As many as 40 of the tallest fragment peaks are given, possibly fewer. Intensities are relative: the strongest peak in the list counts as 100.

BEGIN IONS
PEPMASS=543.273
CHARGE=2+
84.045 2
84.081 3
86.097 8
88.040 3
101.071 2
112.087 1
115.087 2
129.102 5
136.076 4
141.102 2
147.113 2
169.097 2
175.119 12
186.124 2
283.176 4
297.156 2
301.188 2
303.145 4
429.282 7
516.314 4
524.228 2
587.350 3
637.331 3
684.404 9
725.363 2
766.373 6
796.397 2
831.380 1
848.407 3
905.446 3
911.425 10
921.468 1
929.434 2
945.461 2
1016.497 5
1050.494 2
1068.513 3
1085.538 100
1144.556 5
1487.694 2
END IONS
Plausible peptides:
1. YREYIADR 0.99
PTMs: none | Share of listed intensity explained: 67% | Bonds covered: 5 of 7 | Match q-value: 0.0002 | Protein match: Protease HtpX homolog (htpX, A0A2K5AS29) | Position in protein: 212-219 | Taxon: Candidatus Nitrosocaldus | Observed mass: 1084.531 Da
Marked peaks: {"E-H2O immonium": 84.05, "L/I immonium": 86.10, "D immonium": 88.04, "R-NH3 immonium": 112.09, "Y immonium": 136.08, "y1": 175.12, "b2-NH3": 303.15, "y5": 637.33, "b5": 725.36, "y6": 766.37, "b6": 796.40, "y7-NH3": 905.45, "b7": 911.43, "prec": 1085.54}

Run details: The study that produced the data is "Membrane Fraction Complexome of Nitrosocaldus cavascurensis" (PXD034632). Taxonomy: Candidatus Nitrosocaldus cavascurensis. Sample details: material: cell membrane fraction; medium: freshwater medium with 1 mM ammonium chloride and 1 mM pyruvate; setting: bioreactor batch culture at 68 °C, pH 7.0; extract: n-dodecyl-beta-D-maltoside solubilized membrane proteins, blue-native PAGE gel bands. Enzyme used for proteolysis: trypsin. Data acquired on Q Exactive HF. Fragments with a clear isotope pattern were recalculated as singly charged ions.